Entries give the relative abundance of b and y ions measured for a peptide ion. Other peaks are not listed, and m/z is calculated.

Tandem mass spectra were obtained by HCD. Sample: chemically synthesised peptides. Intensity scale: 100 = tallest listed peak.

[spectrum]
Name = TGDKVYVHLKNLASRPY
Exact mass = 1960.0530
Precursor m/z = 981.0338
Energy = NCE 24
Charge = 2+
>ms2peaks
279.134;10 y2
402.198;18 b4
501.267;35 b5
522.267;11 y4
593.304;16 y5
664.330;23 b6
730.904;6 y12^2+
763.398;56 b7
780.438;20 y13^2+
820.431;24 y7
841.970;76 b15^2+
844.486;100 y14^2+
890.497;6 b16^2+
900.457;26 b8
901.999;16 y15^2+
948.526;28 y8
1013.541;27 b9
1061.610;25 y9
1141.636;13 b10
1198.669;71 y10
1297.738;24 y11
1460.801;23 y12

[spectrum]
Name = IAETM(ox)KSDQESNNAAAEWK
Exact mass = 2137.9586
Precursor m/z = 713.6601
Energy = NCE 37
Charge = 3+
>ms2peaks
147.113;35 y1
185.128;76 b2
333.192;100 y2
462.235;18 y3
533.272;37 y4
604.309;35 y5
675.346;21 y6
789.389;15 y7
903.432;15 y8
990.464;22 y9

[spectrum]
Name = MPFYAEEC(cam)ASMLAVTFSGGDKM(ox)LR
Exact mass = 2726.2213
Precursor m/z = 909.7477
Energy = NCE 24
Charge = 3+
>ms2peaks
175.119;14 y1
229.101;13 b2
376.169;42 b3
539.232;29 b4
563.333;16 y4
564.279;12 y10^2+
610.269;18 b5
739.312;12 b6
792.403;28 y7
850.429;14 y16^2+
879.435;24 y8
930.444;31 y17^2+
994.966;46 y18^2+
1026.504;37 y9
1059.487;48 y19^2+
1095.005;100 y20^2+
1127.551;31 y10
1176.537;56 y21^2+
1226.620;25 y11
1250.071;47 y22^2+

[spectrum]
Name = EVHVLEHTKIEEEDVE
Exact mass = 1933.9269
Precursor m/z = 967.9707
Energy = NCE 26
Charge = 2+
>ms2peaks
148.060;5 y1
229.118;2 b2
247.129;8 y2
362.156;3 y3
366.177;57 b3
465.246;38 b4
491.198;6 y4
537.291;2 b9^2+
578.330;20 b5
620.241;4 y5
658.354;6 b11^2+
707.372;20 b6
722.875;14 b12^2+
749.284;7 y6
787.396;26 b13^2+
844.431;11 b7
844.910;96 b14^2+
853.915;23 y14^2+
894.444;100 b15^2+
903.449;5 y15^2+
945.479;9 b8
990.463;8 y8
1073.574;10 b9
1091.510;11 y9
1186.658;12 b10
1228.569;16 y10
1315.700;12 b11
1357.612;10 y11
1444.743;4 b12
1470.696;19 y12
1569.764;8 y13
1573.786;2 b13
1688.813;3 b14

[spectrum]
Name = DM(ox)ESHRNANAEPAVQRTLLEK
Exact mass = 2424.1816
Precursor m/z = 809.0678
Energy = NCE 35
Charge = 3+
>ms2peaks
147.113;72 y1
263.070;23 b2
276.155;24 y2
389.239;15 y3
443.677;14 b7^2+
479.196;17 b8^2+
529.322;6 y9^2+
536.217;86 b9^2+
571.736;59 b10^2+
577.848;85 y10^2+
636.257;51 b11^2+
684.784;12 b12^2+
759.472;7 y6
887.531;18 y7
905.500;9 y16^2+
974.030;8 y17^2+
986.599;16 y8
1017.546;11 y18^2+
1057.636;17 y9
1082.067;10 y19^2+
1140.045;12 b20^2+
1154.689;100 y10
1271.507;12 b11
1283.732;8 y11

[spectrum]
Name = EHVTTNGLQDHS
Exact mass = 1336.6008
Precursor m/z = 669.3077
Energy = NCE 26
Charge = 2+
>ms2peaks
243.109;8 y2
267.109;76 b2
358.136;6 y3
366.177;58 b3
467.225;7 b4
486.194;6 y4
536.257;6 y10^2+
568.273;4 b5
599.278;3 y5
604.786;24 y11^2+
616.786;16 b11^2+
656.300;13 y6
682.315;5 b6
739.337;2 b7
770.343;23 y7
852.421;2 b8
871.390;29 y8
972.438;100 y9
980.480;4 b9
1071.506;77 y10
1095.506;7 b10

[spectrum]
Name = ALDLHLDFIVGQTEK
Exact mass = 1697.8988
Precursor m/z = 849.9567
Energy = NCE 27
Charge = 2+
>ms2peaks
147.113;22 y1
276.155;12 y2
300.155;48 b3
377.203;30 y3
413.239;12 b4
550.298;70 b5
562.283;63 y5
643.841;100 y11^2+
661.352;47 y6
663.382;42 b6
700.383;60 y12^2+
757.896;59 y13^2+
774.436;24 y7
778.409;38 b7
814.438;16 y14^2+
921.504;43 y8
925.478;39 b8
1036.531;93 y9
1038.562;42 b9
1137.630;41 b10
1149.615;98 y10
1286.674;57 y11
1322.710;19 b12

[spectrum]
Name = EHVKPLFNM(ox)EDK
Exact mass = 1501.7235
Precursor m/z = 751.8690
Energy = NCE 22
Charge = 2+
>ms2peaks
147.113;10 y1
262.140;10 y2
267.109;52 b2
366.177;66 b3
494.272;30 b4
618.818;6 y10^2+
652.261;4 y5
678.816;25 b11^2+
687.348;37 y11^2+
851.477;6 b7
1009.466;100 y8
1137.561;38 y9
1236.629;26 y10
1241.598;7 b10
1356.625;6 b11

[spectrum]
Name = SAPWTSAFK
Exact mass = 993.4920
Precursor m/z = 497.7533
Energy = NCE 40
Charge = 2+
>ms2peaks
147.113;100 y1
159.076;44 b2
294.181;65 y2
365.218;20 y3
418.719;56 y7^2+
452.250;35 y4
543.256;11 b5
553.298;100 y5
739.377;89 y6
836.430;22 y7

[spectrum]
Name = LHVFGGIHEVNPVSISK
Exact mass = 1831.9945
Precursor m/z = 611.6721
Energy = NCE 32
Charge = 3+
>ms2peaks
147.113;10 y1
234.145;28 y2
251.150;100 b2
347.229;7 y3
350.219;30 b3
431.240;13 b8^2+
434.261;19 y4
495.761;16 b9^2+
497.287;2 b4
533.329;1 y5
545.296;3 b10^2+
554.309;1 b5
555.301;19 y10^2+
602.317;20 b11^2+
611.330;17 b6
611.843;2 y11^2+
630.382;22 y6
640.354;2 y12^2+
650.844;4 b12^2+
668.865;10 y13^2+
700.378;2 b13^2+
724.414;12 b7
742.399;30 y14^2+
743.894;4 b14^2+
744.425;16 y7
791.933;36 y15^2+
843.493;16 y8
860.462;2 y16^2+
861.473;2 b8
972.536;15 y9
990.516;2 b9
1089.584;2 b10
1109.595;7 y10
1203.627;3 b11
1336.722;2 y13